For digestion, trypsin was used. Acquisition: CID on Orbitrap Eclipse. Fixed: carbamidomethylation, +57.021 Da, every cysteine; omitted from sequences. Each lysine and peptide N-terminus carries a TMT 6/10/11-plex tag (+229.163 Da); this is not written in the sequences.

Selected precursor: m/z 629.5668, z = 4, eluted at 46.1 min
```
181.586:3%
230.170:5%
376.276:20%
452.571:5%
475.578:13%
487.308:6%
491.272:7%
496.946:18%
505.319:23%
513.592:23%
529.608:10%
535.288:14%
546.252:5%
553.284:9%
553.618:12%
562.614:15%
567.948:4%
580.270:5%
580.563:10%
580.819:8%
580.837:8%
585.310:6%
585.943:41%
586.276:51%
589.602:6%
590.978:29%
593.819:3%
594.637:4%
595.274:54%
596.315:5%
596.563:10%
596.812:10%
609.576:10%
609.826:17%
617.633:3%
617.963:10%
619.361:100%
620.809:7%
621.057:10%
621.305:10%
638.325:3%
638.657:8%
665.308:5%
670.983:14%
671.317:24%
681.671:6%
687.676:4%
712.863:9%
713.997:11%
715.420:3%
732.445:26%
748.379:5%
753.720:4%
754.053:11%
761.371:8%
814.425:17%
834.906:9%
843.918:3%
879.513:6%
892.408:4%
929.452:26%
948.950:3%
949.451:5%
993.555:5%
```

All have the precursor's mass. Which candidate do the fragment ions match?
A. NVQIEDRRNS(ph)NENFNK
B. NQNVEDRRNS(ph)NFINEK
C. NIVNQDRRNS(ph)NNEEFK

The answer is NQNVEDRRNS(ph)NFINEK, option B. Per candidate, the matched b and y ions number 3 for A, 17 for B and 2 for C.

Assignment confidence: 99%
Ions assigned:
- tag ion, 230.17
- y1, 376.28
- b9³⁺, 452.57
- y2-H2O, 487.31
- y2, 505.32
- y10³⁺, 529.61
- b11³⁺, 546.25
- y11³⁺, 567.95
- b12³⁺, 595.27
- y3, 619.36
- b14³⁺, 670.98
- b14³⁺+i, 671.32
- b10-H3PO4²⁺, 712.86
- b15³⁺, 714.00
- y4-NH3, 715.42
- y4, 732.45
- b5, 814.43
- y5, 879.51
- b12²⁺, 892.41
- b6, 929.45
- b13²⁺, 948.95
- b13²⁺+i, 949.45
- y6, 993.56